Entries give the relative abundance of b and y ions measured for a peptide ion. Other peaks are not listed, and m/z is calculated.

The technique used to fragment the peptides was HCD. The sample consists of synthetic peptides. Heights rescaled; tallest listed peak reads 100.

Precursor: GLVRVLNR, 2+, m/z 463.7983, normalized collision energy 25
m/z: 171.113; Int: 22.0 = b2
m/z: 175.119; Int: 75.0 = y1
m/z: 270.181; Int: 5.0 = b3
m/z: 289.162; Int: 18.0 = y2
m/z: 402.246; Int: 16.0 = y3
m/z: 426.282; Int: 21.0 = b4
m/z: 501.314; Int: 49.0 = y4
m/z: 525.351; Int: 6.0 = b5
m/z: 638.435; Int: 37.0 = b6
m/z: 752.478; Int: 100.0 = b7

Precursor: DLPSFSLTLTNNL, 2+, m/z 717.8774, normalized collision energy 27
m/z: 132.102; Int: 47.8 = y1
m/z: 229.118; Int: 100.0 = b2
m/z: 246.145; Int: 69.6 = y2
m/z: 326.171; Int: 30.4 = b3
m/z: 360.188; Int: 43.5 = y3
m/z: 413.203; Int: 13.0 = b4
m/z: 461.235; Int: 78.3 = y4
m/z: 560.271; Int: 17.4 = b5
m/z: 574.320; Int: 43.5 = y5
m/z: 647.304; Int: 17.4 = b6
m/z: 675.367; Int: 65.2 = y6
m/z: 760.388; Int: 17.4 = b7
m/z: 788.451; Int: 21.7 = y7
m/z: 861.435; Int: 34.8 = b8
m/z: 875.483; Int: 17.4 = y8
m/z: 974.519; Int: 17.4 = b9
m/z: 1022.552; Int: 8.7 = y9
m/z: 1075.567; Int: 30.4 = b10
m/z: 1189.610; Int: 30.4 = b11
m/z: 1206.636; Int: 47.8 = y11
m/z: 1303.653; Int: 8.7 = b12

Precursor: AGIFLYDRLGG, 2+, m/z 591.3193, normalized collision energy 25
m/z: 133.061; Int: 3.0 = y2
m/z: 242.150; Int: 36.0 = b3
m/z: 246.145; Int: 3.0 = y3
m/z: 389.218; Int: 27.0 = b4
m/z: 402.246; Int: 6.0 = y4
m/z: 468.751; Int: 5.0 = b8++
m/z: 470.748; Int: 20.0 = y8++
m/z: 502.302; Int: 16.0 = b5
m/z: 517.273; Int: 23.0 = y5
m/z: 525.293; Int: 2.0 = b9++
m/z: 527.290; Int: 6.0 = y9++
m/z: 553.803; Int: 2.0 = b10++
m/z: 665.366; Int: 3.0 = b6
m/z: 680.336; Int: 100.0 = y6
m/z: 793.420; Int: 61.0 = y7
m/z: 936.494; Int: 6.0 = b8
m/z: 940.489; Int: 61.0 = y8
m/z: 1049.578; Int: 3.0 = b9
m/z: 1110.594; Int: 1.0 = y10

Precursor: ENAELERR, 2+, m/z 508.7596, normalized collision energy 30
m/z: 175.119; Int: 82.2 = y1
m/z: 244.093; Int: 20.0 = b2
m/z: 287.177; Int: 22.2 = y4++
m/z: 315.130; Int: 13.3 = b3
m/z: 331.220; Int: 68.9 = y2
m/z: 387.217; Int: 24.4 = y6++
m/z: 444.173; Int: 17.8 = b4
m/z: 444.238; Int: 100.0 = y7++
m/z: 573.347; Int: 13.3 = y4
m/z: 702.389; Int: 13.3 = y5
m/z: 773.426; Int: 24.4 = y6
m/z: 842.400; Int: 24.4 = b7